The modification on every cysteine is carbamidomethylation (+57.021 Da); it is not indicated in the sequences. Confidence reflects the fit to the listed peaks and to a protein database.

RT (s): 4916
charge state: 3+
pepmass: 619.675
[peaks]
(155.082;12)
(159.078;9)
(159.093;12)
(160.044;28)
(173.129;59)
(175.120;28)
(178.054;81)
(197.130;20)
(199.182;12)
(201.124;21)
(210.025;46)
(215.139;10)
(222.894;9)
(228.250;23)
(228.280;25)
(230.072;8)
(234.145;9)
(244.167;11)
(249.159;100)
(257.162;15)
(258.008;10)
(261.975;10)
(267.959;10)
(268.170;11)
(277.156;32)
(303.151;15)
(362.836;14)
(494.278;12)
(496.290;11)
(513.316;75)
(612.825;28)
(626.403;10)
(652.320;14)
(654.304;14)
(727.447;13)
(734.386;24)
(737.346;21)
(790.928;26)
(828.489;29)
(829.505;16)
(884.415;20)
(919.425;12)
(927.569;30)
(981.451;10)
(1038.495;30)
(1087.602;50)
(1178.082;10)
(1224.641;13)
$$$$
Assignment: YILTAAHCVTTLPAGLR
Probability: 0.99
Chemical formula: C83H137N23O23S
Explained intensity: 54%
Cleavages seen: 10 of 16
Precursor neutral mass: 1856.003 Da
Annotation:
- 175.120: y1
- 513.316: y5
- 257.162: y5²⁺
- 626.403: y6
- 727.447: y7
- 828.489: y8
- 927.569: y9
- 1087.602: y10
- 1224.641: y11
- 612.825: y11²⁺
- 734.386: y14²⁺
- 790.928: y15²⁺
- 277.156: b2
- 496.290: y5-NH3
- 249.159: a2
- 173.129: int. VT-CO
- 197.130: int. LT-H2O
- 201.124: int. VT
- 215.139: int. LT

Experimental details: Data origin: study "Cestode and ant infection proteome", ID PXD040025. The sample was sourced from Temnothorax nylanderi. Protease for the digest: trypsin. Instrument: Q Exactive HF; fragmentation: HCD.